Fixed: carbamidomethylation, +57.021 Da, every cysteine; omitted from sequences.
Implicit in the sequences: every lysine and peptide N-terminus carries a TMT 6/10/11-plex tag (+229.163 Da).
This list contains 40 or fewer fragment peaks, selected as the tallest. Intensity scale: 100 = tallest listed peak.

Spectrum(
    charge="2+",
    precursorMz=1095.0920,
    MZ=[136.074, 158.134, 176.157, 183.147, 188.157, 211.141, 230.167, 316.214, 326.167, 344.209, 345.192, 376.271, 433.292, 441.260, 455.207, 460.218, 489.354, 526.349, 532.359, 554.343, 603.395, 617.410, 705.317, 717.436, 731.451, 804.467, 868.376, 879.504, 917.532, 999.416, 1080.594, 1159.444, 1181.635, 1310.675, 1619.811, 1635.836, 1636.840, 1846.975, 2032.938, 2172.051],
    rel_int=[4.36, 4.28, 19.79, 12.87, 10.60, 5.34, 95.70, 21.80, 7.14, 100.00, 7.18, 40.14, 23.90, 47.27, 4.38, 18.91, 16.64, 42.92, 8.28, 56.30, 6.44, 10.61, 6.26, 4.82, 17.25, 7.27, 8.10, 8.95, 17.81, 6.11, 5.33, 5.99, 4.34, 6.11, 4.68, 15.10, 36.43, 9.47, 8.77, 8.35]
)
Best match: NPIPIDETYWNQLK (highly likely)
Chemical formula: C96[13C]8H159N21[15N]2O28
Calculated mass: 2188.1934 Da
Mass error: -10.9 ppm
Share of listed intensity explained: 72%
Backbone bonds with an ion: 11 of 13
Organism: Nematostella vectensis
Measured neutral mass: 2188.169 Da
Assignments:
376.271  y1 +K
489.354  y2 +L
617.410  y3 +Q
731.451  y4 +N
917.532  y5 +W
1080.594  y6 +Y
1181.635  y7 +T
1310.675  y8 +E
1635.836  y11 +PID
344.209  b1 +N
441.260  b2 +P
554.343  b3 +I
879.504  b6 +PID
316.214  a1
526.349  a3
183.147  PI-28 internal
211.141  PI internal
326.167  PID internal
455.207  PIDE internal
136.074  imm Y
230.167  whole tag

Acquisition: The sample is from Nematostella vectensis. The sample: material: decellularized mesoglea (extracellular matrix). The digestion used trypsin. The spectra were recorded on Q Exactive.